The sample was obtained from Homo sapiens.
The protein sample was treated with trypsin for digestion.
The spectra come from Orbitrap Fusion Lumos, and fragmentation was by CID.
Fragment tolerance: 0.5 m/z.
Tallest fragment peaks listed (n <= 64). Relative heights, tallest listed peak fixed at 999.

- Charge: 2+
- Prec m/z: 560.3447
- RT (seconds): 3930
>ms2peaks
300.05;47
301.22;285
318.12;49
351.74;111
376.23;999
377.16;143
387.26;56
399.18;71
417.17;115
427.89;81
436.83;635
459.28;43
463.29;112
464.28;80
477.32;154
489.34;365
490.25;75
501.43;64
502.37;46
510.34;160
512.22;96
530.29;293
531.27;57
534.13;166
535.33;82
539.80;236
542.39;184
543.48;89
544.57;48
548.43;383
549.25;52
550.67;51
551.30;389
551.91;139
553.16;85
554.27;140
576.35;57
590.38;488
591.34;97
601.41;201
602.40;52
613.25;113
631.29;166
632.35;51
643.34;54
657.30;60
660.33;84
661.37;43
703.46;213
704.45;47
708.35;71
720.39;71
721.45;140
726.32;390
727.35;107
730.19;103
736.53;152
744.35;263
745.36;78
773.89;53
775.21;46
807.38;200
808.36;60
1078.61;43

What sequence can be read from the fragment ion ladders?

Given a precursor m/z of 560.3447 and a charge of 2+, the neutral mass equals 1118.675 Da.

y ions read from the C-terminal end; the starting point is water plus a proton (19.018):
y1 376.23: +357.21 = K(+229.16)
y2 489.34: +113.11 = L/I
y3 590.38: +101.04 = T
y4 703.46: +113.08 = L/I
Spacing between the final y ion and MH+: 416.22 = an open gap

b ions: N-terminus first, starting mass one proton (1.007):
b ion 318.12: +317.11 = a gap that could be M + W
b ion 417.17: +99.05 = V
b ion 530.29: +113.12 = L/I
b ion 631.29: +101.00 = T
b ion 744.35: +113.06 = L/I
Delta mass, final b ion to full peptide (MH+ minus water): 357.32 = K(+229.16)

The steps fix [gap 317.11]VLTLK(+229.16), where a mass stands for residues that they leave open. I and L are not distinguished.

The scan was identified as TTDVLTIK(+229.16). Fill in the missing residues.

TTD accounts for the 317.11 gap (calc. 317.122).
Its calculated mass is 1118.675 Da, and the precursor gives 1118.675.

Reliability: 0.99
Fragment annotation:
* 376.23 = y_1
* 489.34 = y_2
* 590.38 = y_3
* 703.46 = y_4
* 459.28 = y_6^2+
* 318.12 = b_3
* 417.17 = b_4
* 530.29 = b_5
* 631.29 = b_6
* 744.35 = b_7
* 300.05 = b_3-H2O
* 399.18 = b_4-H2O
* 512.22 = b_5-H2O
* 613.25 = b_6-H2O
* 726.32 = b_7-H2O
* 551.30 = parent-H2O^2+
* 377.16 = y_1 M+1
* 490.25 = y_2 M+1
* 531.27 = b_5 M+1
* 591.34 = y_3 M+1
* 632.35 = b_6 M+1
* 704.45 = y_4 M+1
* 727.35 = b_7-H2O M+1
* 745.36 = b_7 M+1